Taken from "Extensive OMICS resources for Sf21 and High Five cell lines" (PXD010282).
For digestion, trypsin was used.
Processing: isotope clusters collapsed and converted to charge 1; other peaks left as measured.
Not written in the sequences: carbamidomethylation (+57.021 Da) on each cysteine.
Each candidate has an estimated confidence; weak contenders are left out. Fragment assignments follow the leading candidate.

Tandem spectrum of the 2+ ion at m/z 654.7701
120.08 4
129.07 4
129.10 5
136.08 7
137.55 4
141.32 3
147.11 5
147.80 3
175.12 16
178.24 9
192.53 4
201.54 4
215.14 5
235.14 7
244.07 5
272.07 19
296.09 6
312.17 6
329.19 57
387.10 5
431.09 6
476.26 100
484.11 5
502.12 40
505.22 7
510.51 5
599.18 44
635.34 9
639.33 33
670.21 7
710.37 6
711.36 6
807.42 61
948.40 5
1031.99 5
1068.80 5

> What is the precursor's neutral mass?
In daltons, 1307.526, from (m/z − 1.00728) × 2.

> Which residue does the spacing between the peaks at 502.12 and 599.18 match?
With a residue mass of 97.05, proline (P) matches the gap of 97.06.

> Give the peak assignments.
mz,ion
175.12,y_1
329.19,y_3
476.26,y_4
639.33,y_5
710.37,y_6
807.42,y_7
272.07,b_2
387.10,b_3
502.12,b_4
599.18,b_5
670.21,b_6
312.17,y_3-NH3
484.11,b_4-H2O
244.07,a_2
120.08,imm F
136.08,imm Y

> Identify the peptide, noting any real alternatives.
{"(pyro)-QCDDPAYFPGR": "very high"}

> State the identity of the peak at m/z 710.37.
The signal at m/z 710.37 corresponds to y_6, namely the last 6 residues (AYFPGR), charge 1+.